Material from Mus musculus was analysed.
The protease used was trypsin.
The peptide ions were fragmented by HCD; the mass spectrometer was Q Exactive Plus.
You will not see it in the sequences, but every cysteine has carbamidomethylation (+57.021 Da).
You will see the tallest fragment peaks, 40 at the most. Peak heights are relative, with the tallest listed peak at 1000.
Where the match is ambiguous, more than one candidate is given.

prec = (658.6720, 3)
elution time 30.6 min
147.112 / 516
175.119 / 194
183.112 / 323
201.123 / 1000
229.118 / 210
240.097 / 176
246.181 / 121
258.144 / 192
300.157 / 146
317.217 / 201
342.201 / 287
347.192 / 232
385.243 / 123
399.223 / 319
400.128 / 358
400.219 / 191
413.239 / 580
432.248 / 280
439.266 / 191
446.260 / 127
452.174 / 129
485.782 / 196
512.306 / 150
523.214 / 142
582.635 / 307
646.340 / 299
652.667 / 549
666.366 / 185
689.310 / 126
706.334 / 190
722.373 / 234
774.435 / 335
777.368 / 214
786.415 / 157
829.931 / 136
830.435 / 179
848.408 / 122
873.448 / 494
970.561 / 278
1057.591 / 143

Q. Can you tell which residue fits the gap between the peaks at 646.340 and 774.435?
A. gap=128.095; residue=lysine (K); residue mass=128.095

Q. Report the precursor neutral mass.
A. From (m/z − 1.00728) × 3 we get 1972.994 Da.

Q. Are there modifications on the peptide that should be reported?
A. No, none to report.

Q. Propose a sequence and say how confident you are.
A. EVSSKEEQSPVKAEVAEK
Estimated confidence: high, 99%
Runners-up: none

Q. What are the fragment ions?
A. 147.112 (y1); 201.123 (a2); 229.118 (b2); 258.144 (y2-H2O); 300.157 (AEV internal); 347.192 (y3); 446.260 (y4); 485.782 (y9²⁺); 582.635 (y16³⁺); 646.340 (y6); 652.667 (precursor-H2O³⁺); 722.373 (y13²⁺); 774.435 (y7); 786.415 (y14²⁺); 829.931 (y15²⁺); 830.435 (y15²⁺ iso1); 873.448 (y16²⁺); 970.561 (y9); 1057.591 (y10)